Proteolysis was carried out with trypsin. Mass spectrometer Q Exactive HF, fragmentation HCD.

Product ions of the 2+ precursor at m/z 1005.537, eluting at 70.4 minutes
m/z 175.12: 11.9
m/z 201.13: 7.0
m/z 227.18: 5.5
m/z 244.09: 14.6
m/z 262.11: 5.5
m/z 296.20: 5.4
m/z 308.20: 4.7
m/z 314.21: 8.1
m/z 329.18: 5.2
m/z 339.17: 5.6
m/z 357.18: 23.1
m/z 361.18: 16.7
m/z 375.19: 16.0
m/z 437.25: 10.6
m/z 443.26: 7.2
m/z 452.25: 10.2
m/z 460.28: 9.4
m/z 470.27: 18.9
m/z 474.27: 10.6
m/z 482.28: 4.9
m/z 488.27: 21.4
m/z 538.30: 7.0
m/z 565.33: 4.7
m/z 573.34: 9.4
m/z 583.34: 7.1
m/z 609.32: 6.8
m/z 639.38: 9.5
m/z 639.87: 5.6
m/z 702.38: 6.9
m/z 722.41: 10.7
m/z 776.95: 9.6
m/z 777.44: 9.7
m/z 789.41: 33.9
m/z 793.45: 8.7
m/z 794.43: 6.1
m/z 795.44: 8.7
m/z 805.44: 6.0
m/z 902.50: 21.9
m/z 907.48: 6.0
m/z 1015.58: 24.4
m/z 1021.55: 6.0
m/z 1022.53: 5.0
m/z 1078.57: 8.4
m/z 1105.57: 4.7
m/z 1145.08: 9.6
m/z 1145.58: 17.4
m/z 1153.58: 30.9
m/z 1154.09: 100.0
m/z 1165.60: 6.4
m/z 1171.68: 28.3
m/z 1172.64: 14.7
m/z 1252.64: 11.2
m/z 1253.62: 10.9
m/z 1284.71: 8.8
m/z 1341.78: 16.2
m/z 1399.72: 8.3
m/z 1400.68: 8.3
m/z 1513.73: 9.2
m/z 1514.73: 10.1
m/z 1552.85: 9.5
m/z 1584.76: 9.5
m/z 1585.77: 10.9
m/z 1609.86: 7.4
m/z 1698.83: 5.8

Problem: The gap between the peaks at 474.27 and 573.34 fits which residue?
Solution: The difference is 99.07, which corresponds to valine (V), residue mass 99.07.

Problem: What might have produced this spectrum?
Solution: GVDEGPNGLK(fo)LISEVIGER
Conf.: probable, 90%

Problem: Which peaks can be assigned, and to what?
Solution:
y1: 175.12
y3: 361.18
y4: 474.27
internal PNGLK(fo): 538.30
y5: 573.34
y6: 702.38
y14^2: 776.95
y7: 789.41
y15^2: 805.44
y8: 902.50
y9: 1015.58
y10: 1171.68
y12: 1341.78
y14: 1552.85
y15: 1609.86

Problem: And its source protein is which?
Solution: Glycerol-3-phosphate dehydrogenase [NAD(+)], cytoplasmic (GPD1, P21695), residues 121 to 139.

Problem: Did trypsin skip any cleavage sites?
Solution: Missed sites: 0.

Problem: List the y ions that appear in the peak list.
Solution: y1, y3, y4, y5, y6, y7, y8, y9, y10, y12, y14 and y15.